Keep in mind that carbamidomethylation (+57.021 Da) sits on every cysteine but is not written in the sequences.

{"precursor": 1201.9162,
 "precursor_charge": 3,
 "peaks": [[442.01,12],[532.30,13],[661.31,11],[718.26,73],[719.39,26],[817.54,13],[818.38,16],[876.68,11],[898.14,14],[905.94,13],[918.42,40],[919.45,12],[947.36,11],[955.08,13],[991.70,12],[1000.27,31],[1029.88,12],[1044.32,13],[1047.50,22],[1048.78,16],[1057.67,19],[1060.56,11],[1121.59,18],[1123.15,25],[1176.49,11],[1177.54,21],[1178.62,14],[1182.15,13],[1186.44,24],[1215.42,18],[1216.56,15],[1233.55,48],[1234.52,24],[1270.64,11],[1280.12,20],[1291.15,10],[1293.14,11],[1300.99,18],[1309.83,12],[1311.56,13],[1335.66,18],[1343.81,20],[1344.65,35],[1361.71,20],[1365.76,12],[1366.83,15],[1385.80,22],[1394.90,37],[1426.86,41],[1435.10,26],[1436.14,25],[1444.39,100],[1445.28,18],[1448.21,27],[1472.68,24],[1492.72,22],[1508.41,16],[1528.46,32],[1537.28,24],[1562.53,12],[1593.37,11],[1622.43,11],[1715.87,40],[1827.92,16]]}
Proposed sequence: unassigned
Neutral mass: 3602.727 Da

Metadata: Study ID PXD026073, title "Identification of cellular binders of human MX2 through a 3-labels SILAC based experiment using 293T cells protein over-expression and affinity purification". Taxon: Homo sapiens. SILAC-labelled 293T cells transfected with tagged constructs; streptavidin affinity purification; pooled samples on SDS-PAGE, in-gel trypsin digestion; nanoLC C18 reversed phase, Orbitrap Velos Pro, data-dependent Top20 CID. Recorded for this sample: strain: 293T; material: cell lysate; extract: streptavidin affinity purification. The proteins underwent trypsin digestion. Which instrument? LTQ Orbitrap Velos. Fragment tolerance: 0.5 m/z.